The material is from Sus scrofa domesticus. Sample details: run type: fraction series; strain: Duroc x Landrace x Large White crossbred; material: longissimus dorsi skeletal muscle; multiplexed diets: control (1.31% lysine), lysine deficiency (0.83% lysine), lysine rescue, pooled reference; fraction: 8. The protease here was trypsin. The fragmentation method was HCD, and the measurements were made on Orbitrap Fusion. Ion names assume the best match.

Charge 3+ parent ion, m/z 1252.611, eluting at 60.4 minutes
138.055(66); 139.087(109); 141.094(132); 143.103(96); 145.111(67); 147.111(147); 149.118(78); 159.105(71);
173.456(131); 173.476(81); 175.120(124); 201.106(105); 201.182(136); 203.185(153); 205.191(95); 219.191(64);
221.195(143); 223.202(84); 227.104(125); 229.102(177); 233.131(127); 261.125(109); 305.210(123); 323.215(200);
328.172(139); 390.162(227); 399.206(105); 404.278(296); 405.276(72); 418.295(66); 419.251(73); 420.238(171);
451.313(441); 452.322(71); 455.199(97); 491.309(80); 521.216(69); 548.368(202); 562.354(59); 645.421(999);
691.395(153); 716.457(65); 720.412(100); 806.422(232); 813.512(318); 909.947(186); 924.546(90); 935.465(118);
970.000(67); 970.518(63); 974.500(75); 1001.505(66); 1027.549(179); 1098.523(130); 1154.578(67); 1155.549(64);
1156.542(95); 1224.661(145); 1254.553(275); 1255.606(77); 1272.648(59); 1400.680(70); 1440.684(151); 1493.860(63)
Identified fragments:
| m/z | ion |
|---|---|
| 201.106 | int MP-28 |
| 227.104 | int EP |
| 229.102 | int MP |
| 261.125 | int PY |
| 305.210 | tag ion |
| 323.215 | y3^2+ |
| 399.206 | int PMVA |
| 404.278 | b1 |
| 451.313 | y1 |
| 455.199 | int MPEP |
| 491.309 | b2 |
| 548.368 | y2 |
| 562.354 | b3 |
| 645.421 | y3 |
| 691.395 | b4 |
| 716.457 | y4 |
| 806.422 | b5 |
| 813.512 | y5 |
| 924.546 | y6-17 |
| 935.465 | b6 |
| 1098.523 | b7 |
| 1155.549 | b8 |
| 1440.684 | b11 |
Match: [iTRAQ8plex]-VSAEN[Deamidated]EYGVGEPYEMPEPMVATEQPAPPK[iTRAQ8plex] (confidence 99%)
Elemental formula: C152[13C]14H255N37[15N]2O55S2
Matched intensity: 50%
Bonds covered: 14 of 28
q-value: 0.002
Order taken from the database: V9-E11, P12-Q24